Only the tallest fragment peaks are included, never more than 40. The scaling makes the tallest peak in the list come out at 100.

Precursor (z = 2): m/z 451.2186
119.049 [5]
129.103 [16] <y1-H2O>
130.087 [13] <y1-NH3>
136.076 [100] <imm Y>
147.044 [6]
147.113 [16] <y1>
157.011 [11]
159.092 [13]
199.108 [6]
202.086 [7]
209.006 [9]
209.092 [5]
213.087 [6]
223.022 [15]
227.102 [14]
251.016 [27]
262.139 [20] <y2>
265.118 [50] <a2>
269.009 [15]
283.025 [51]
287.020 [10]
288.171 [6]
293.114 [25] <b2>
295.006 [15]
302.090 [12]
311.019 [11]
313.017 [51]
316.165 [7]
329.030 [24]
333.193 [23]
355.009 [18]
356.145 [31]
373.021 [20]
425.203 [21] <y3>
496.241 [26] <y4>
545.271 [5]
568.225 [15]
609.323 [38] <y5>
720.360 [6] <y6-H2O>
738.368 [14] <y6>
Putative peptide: YEIAYDK (prob. 0.99)
PTMs: none | Formula: C42H60N8O14 | Monoisotopic mass: 900.4229 Da | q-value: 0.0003 | Measured neutral mass: 900.423 Da | Order not fixed by the main ion series: none

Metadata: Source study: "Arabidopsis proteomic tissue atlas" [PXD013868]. organism=Arabidopsis thaliana. enzyme=trypsin. The spectra come from Q Exactive HF, and fragmentation was by HCD.